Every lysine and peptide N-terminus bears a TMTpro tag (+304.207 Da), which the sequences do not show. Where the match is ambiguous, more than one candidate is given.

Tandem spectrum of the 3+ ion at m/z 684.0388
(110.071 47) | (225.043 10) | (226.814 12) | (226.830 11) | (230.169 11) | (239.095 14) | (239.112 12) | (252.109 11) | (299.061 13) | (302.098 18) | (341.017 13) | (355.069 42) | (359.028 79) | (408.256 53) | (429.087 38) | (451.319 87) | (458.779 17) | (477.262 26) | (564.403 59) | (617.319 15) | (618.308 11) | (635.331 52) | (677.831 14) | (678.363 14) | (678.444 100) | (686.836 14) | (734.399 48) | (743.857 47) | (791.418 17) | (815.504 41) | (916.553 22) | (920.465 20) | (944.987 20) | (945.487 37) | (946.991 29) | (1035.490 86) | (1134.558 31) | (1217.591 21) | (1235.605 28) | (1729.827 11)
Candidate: GDGTVGEDVTHNIK 99%
PTMs: only the fixed ones
Chemical formula: C75[13C]14H146N20[15N]4O30
Calculated mass: 2049.0988 Da
Mass error: -2.1 ppm
Matched intensity: 72%
Bonds covered: 11 of 13
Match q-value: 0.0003
Source protein: DNA ligase (ligA, Q6MRL9)
Protein positions: 153-166
Protein's organism: Bdellovibrio bacteriovorus
Order taken from the database: G1-D2, G3-T4
Fragment ions: 678.444: y3; 451.319: y1; 1035.490: b8; 564.403: y2; 408.256: y4^2; 635.331: b4; 734.399: b5; 743.857: b12^2; 110.071: imm(H); 815.504: y4; 1134.558: b9; 1235.605: b10; 477.262: b2; 916.553: y5; 1217.591: b10-H2O; 920.465: b7; 302.098: int(GED); 458.779: y5^2; 791.418: b6; 617.319: b4-H2O; 677.831: b11-H2O^2; 686.836: b11^2; 678.363: parent-NH3^3; 239.112: int(TH); 252.109: int(HN)

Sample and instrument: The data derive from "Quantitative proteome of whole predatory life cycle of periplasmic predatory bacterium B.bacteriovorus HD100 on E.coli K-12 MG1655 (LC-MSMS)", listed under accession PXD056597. Origin (species): Bdellovibrio bacteriovorus HD100. The sample: strain: HD100 and K-12 MG1655; material: cell pellet; genotype: wild type; medium: Ca/HEPES buffer. The proteins had been digested by trypsin. Spectrometer: Orbitrap Fusion Lumos.